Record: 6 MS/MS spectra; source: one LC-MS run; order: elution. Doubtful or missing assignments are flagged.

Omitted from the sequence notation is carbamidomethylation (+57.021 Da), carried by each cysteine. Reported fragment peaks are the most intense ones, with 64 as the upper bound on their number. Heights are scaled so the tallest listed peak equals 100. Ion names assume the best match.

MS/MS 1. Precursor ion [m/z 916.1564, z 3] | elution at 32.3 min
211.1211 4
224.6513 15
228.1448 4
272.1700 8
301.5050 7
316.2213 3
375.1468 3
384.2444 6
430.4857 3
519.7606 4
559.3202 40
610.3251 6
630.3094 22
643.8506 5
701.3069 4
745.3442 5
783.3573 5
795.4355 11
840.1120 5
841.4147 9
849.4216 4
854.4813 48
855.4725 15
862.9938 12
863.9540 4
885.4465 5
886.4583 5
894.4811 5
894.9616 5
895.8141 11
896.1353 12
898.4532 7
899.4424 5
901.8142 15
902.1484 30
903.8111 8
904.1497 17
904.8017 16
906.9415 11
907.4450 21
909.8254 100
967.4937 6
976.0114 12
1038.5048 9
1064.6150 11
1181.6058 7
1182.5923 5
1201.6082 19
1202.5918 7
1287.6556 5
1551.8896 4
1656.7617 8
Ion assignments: 1064.62 (y11), 854.48 (y17++), 1181.61 (y23++), 840.11 (y24+++ +R), 228.14 (b2 +AR), 384.24 (b3 +R), 795.44 (b7), 1038.50 (b9 +QD), 519.76 (b9++), 841.41 (b15++), 976.01 (b18++ +AVV), 610.33 (y6-NH3), 211.12 (b2-NH3), 967.49 (b18-NH3++), 909.83 (precursor-H2O+++)
What it could be:
1) ARRPQGEQDRSSLAEAVVPAQGPVAR picked at isotope +1 - 60%

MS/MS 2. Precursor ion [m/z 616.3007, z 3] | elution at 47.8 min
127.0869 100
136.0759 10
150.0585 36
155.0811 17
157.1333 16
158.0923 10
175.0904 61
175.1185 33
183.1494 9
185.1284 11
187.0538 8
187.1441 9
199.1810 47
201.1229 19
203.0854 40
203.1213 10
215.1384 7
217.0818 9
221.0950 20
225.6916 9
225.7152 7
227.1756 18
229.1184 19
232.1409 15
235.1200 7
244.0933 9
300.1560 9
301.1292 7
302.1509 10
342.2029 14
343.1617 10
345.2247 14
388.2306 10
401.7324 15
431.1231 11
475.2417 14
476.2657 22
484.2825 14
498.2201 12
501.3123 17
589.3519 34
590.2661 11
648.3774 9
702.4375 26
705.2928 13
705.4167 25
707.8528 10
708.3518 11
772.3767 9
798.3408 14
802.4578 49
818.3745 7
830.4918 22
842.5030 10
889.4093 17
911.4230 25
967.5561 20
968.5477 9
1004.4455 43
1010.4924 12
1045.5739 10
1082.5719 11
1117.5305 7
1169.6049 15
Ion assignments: 175.12 (y1 +R), 232.14 (y2 +G), 345.22 (y3 +L), 476.27 (y4 +M), 589.35 (y5 +L), 702.44 (y6 +I), 830.49 (y7 +Q), 967.56 (y8 +H), 484.28 (y8++), 1082.57 (y9 +D), 1169.60 (y10 +S), 707.85 (y12++ +NM), 772.38 (y13++ +E), 203.09 (b2 +AM), 302.15 (b3 +V), 158.09 (y1-NH3), 175.09 (a2), 343.16 (internal VEN), 708.35 (y12++ 13C)
What it could be:
1) AMVENMSDHQILMLGR picked at isotope +2 - 99%
Bonds covered: 13 of 15

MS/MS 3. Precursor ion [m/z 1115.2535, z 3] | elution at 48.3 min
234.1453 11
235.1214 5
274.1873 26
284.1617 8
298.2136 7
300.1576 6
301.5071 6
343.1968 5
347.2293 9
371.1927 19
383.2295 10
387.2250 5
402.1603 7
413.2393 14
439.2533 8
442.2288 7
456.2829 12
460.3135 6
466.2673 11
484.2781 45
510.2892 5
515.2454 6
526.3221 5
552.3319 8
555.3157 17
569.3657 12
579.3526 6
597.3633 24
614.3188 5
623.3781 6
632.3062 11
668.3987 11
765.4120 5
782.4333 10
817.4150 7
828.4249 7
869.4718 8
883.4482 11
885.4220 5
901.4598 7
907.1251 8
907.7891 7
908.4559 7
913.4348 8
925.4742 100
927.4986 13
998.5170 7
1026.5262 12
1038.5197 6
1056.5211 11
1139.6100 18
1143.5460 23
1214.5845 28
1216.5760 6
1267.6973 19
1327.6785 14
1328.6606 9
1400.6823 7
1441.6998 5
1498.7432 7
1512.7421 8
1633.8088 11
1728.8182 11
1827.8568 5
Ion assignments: 234.15 (y2 +SK), 347.23 (y3 +L), 460.31 (y4 +I), 623.38 (y5 +Y), 1633.81 (y14), 817.42 (y14++), 913.43 (b8), 1026.53 (b9 +I), 1139.61 (b10 +I), 1267.70 (b11 +K), 1441.70 (b26++), 908.46 (y16-H2O++)
What it could be:
1) EDVERGQVIIKPGSVTPHTEFEAQAYILSK picked at isotope +2 - 80%
2) EDVERGQVIIKPGSVTPHTEFEAQ(deam)AYILSK picked at isotope +1 - 10%
Protein's organism: Streptomyces peucetius

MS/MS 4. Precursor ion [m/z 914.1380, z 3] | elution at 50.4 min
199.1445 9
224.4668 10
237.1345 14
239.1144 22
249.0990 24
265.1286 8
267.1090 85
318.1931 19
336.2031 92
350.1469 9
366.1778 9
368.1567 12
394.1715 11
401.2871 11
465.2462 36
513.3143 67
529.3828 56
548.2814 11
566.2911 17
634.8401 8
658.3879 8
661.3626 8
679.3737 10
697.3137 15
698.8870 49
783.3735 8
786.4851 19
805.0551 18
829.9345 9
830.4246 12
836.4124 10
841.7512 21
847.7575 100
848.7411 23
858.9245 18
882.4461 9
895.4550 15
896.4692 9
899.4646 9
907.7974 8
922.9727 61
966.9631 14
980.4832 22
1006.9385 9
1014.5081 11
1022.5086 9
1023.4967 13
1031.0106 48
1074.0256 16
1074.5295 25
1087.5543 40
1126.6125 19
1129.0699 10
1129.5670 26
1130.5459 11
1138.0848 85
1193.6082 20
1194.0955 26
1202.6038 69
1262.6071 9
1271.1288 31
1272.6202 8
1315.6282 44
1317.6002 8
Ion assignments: 529.38 (y4), 786.49 (y7 +AAD), 1126.61 (y10 +PNE), 698.89 (y12++ +RN), 829.93 (y14++ +FD), 922.97 (y15++ +W), 980.48 (y16++ +D), 1031.01 (y17++ +T), 1087.55 (y18++ +L), 1138.08 (y19++ +T), 1202.60 (y20++ +E), 1271.13 (y21++ +H), 847.76 (y21+++), 199.14 (b2 +VV), 336.20 (b3 +H), 465.25 (b4 +E), 566.29 (b5 +T), 679.37 (b6 +L), 895.46 (b8 +TD), 1022.51 (y17-NH3++), 1129.07 (y19-H2O++), 1129.57 (y19-NH3++), 1194.10 (y20-NH3++), 1262.61 (y21-NH3++), 318.19 (b3-H2O), 548.28 (b5-H2O), 661.36 (b6-H2O), 907.80 (precursor-H2O+++), 237.13 (internal VH), 239.11 (internal HE-CO), 249.10 (internal HE-H2O), 267.11 (internal HE), 350.15 (internal HET-H2O), 366.18 (internal VHE), 368.16 (internal HET)
What it could be:
1) VVHETLTDWFDRNPNEAADIIRK picked at isotope +1 - 99%
Bonds covered: 12 of 22 | Protein's organism: Streptomyces peucetius

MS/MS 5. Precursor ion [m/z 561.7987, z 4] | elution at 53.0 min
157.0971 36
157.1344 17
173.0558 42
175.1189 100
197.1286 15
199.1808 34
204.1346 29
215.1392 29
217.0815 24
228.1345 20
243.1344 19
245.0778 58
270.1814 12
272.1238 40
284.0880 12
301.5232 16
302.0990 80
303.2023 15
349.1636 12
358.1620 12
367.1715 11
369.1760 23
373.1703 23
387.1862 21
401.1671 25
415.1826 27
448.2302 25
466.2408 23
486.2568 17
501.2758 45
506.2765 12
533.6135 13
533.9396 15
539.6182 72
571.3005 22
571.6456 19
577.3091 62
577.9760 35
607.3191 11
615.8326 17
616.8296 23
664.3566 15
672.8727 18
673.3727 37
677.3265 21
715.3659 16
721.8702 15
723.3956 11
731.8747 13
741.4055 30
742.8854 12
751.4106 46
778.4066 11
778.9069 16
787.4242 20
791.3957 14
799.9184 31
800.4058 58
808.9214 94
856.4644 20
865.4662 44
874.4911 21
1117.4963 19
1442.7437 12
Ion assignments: 175.12 (y1 +R), 615.83 (y10++), 751.41 (y13++ +GTI), 501.28 (y13+++), 808.92 (y14++ +N(deam)), 539.62 (y14+++), 865.47 (y15++ +I), 577.31 (y15+++), 715.37 (y19+++), 157.10 (b2 +VG), 272.12 (b3 +D), 401.17 (b4 +E), 856.46 (y7-H2O), 571.30 (y9-H2O++), 607.32 (y10-NH3++), 742.89 (y13-NH3++), 799.92 (y14-H2O++), 800.41 (y14-NH3++), 373.17 (a4), 173.06 (internal GD), 197.13 (internal TI-H2O), 215.14 (internal TI), 217.08 (internal DE-CO), 243.13 (internal EI), 245.08 (internal DE), 284.09 (internal GDE-H2O), 302.10 (internal GDE), 358.16 (internal DEI), 387.19 (internal IN(deam)GT), 415.18 (internal GDEI)
What it could be:
1) VGDEIIN(deam)GTIAERLEEATRR picked at isotope +1 - 65%

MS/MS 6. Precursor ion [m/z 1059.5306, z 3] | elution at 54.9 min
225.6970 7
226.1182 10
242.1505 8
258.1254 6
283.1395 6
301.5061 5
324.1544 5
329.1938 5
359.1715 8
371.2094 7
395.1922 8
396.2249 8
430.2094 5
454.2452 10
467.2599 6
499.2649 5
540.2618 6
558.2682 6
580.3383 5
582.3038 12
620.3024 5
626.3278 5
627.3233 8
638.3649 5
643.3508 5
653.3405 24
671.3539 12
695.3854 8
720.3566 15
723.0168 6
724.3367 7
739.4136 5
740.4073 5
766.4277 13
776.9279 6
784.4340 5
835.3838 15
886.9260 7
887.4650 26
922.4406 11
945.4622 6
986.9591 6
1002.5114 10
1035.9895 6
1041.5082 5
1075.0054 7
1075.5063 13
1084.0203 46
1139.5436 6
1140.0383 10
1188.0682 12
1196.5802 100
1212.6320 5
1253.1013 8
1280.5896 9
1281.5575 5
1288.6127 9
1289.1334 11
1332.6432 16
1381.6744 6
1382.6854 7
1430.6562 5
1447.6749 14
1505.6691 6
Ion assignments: 887.47 (y7), 1002.51 (y8 +D), 1332.64 (y12), 1447.67 (y13 +D), 724.34 (y13++), 886.93 (y16++ +PLD), 922.44 (y17++ +A), 986.96 (y18++ +E), 1084.02 (y20++ +PP), 1196.58 (y22++ +PQ), 1253.10 (y23++ +L), 1288.61 (y24++ +A), 1381.67 (y25++ +W), 242.15 (b3 +LGA), 671.35 (b7), 784.43 (b8 +L), 258.13 (y4-NH3++), 1430.66 (y13-NH3), 1075.01 (y20-H2O++), 1075.51 (y20-NH3++), 1139.54 (y21-NH3++), 1188.07 (y22-NH3++), 396.22 (b5-H2O), 582.30 (b6-H2O), 653.34 (b7-H2O), 766.43 (b8-H2O), 643.35 (a7), 226.12 (internal PQ), 324.15 (internal PPE), 359.17 (internal ATW), 371.21 (internal WAL), 395.19 (internal PPEA), 430.21 (internal AATW), 620.30 (internal PQPPEA), 1140.04 (y21-NH3++ 13C)
What it could be:
1) LGAATWALPQPPEAPLDDAASTDARQEVER picked at isotope +1 - 90%
Bonds covered: 13 of 29

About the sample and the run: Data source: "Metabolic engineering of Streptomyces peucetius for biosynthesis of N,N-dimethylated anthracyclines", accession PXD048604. Sample species: Streptomyces peucetius subsp. caesius. Digested with trypsin. Note that the data were acquired on Q Exactive HF with HCD fragmentation.